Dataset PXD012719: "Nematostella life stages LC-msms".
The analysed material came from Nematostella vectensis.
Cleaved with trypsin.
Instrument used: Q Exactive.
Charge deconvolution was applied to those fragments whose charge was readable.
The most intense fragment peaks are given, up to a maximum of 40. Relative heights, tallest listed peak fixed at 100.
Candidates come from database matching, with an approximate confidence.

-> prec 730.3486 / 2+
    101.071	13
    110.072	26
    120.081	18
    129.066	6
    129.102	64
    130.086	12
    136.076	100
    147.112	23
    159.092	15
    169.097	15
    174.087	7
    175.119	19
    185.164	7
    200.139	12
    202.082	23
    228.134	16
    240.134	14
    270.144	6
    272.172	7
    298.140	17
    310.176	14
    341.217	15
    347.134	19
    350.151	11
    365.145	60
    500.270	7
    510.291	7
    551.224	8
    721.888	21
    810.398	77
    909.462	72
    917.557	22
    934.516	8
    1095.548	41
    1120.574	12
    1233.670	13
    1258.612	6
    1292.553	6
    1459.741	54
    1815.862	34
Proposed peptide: NSYWVGQDSIYK, 99%
PTMs: none; Explained intensity: 62%; Protein: Ribosomal protein L15 (NEMVEDRAFT_v1g194235, A7SWD4); Peptide ends: one end was not made by the enzyme; Order not shown by the fragments: N1-S2, G6-D8, S9-I10
Fragment annotation:
m/z 136.076: imm. Y
m/z 810.398: y(7)
m/z 909.462: y(8)
m/z 129.102: y(1)-H2O
m/z 365.145: b(3)
m/z 1095.548: y(9)
m/z 202.082: b(2)
m/z 147.112: y(1)
m/z 347.134: b(3)-H2O
m/z 159.092: imm. W
m/z 310.176: y(2)
m/z 101.071: imm. Q
m/z 130.086: y(1)-NH3
m/z 350.151: YW internal
m/z 551.224: b(4)
m/z 174.087: a(2)
m/z 510.291: y(4)
m/z 1258.612: y(10)